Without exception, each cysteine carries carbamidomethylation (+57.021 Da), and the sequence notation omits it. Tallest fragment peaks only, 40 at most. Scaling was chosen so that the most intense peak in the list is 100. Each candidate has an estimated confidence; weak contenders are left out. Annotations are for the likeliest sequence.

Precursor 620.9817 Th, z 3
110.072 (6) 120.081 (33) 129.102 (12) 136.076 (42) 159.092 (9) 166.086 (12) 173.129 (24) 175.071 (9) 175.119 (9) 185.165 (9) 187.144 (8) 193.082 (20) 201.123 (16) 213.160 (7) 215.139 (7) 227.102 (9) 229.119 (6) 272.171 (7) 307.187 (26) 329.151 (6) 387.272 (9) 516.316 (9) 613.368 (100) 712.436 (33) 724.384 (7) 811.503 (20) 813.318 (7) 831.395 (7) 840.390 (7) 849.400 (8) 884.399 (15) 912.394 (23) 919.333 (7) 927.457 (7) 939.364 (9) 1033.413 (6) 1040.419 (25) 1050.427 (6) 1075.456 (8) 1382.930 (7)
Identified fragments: y5 613.368; imm. Y 136.076; y6 712.436; y5(2+) 307.187; y7 811.503; EV-CO internal 201.123; y4 516.316; LV-CO internal 185.165; y3 387.272; PE internal 227.102; y1 175.119; LV internal 213.160; EV internal 229.119; b9-NH3 1033.413; b9 1050.427
Interpretation: ENYQTEDGLVVPEVLR, 90%
Modified residues: none | Monoisotopic mass: 1859.9265 Da | Mass error: -1.7 ppm | Share of listed intensity explained: 51% | Backbone bonds with an ion: 6 of 15 | Taxon: Saccharomyces cerevisiae

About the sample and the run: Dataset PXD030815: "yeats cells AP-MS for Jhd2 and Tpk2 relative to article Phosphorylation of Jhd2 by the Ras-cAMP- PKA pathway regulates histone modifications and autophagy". Sample organism: Saccharomyces cerevisiae. Experimental condition: material: affinity-purified protein complexes from cell lysate; medium: YPD rich medium; time: grown to OD600 1.0; extract: anti-FLAG or IgG bead affinity purification, on-bead trypsin digest. Proteins were proteolysed with trypsin. Setup: Q Exactive HF, HCD.